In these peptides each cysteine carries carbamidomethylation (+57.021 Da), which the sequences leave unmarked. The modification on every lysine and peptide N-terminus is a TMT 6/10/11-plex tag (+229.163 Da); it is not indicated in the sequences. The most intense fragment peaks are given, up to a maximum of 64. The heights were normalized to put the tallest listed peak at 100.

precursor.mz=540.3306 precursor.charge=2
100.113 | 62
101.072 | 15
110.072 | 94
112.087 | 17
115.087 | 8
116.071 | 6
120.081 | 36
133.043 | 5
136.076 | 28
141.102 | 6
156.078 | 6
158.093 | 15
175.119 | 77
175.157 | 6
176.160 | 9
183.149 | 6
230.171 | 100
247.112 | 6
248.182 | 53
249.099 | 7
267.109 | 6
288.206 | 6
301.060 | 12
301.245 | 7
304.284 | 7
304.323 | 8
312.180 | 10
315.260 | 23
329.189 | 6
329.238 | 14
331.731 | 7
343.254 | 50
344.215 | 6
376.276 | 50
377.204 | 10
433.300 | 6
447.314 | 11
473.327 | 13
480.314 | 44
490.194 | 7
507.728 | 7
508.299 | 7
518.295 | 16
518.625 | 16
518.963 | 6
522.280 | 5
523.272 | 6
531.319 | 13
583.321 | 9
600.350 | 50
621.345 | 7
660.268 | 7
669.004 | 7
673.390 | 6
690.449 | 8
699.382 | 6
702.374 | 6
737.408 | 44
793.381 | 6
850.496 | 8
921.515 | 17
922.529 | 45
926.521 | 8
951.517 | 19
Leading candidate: IHPLQSR
Chance of being right: 85%
Also possible: none close
Chemical formula: C45[13C]4H83N14[15N]O12
Calculated monoisotopic mass: 1078.6450 Da
Error: +1.5 ppm
Explained intensity: 47%
Bonds covered: 4 of 6
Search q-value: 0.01
Protein: Phosphoinositide 3-kinase regulatory subunit 4 (Pik3r4, P0C0R5)
Residues: 1082-1088
Protein's organism: Rattus norvegicus
Residues the ladder does not order: P3-L4, Q5-S6
Fragment matches:
ion	m/z
immonium Q	101.072
immonium H	110.072
immonium R-NH3	112.087
y1-NH3	158.093
y1	175.119
whole tag	230.171
a1	315.260
b1	343.254
b2	480.314
p-H2O++	531.319
y5-NH3	583.321
y5	600.350
b4	690.449
y6	737.408

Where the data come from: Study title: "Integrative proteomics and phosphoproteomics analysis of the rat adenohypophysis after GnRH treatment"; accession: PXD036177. Origin (species): Rattus norvegicus. The sample: material: adenohypophysis; multiplexed conditions: negative control and GnRH (gonadorelin) treated. Protease used: trypsin. Fragment spectra were generated by HCD and measured on Q Exactive HF.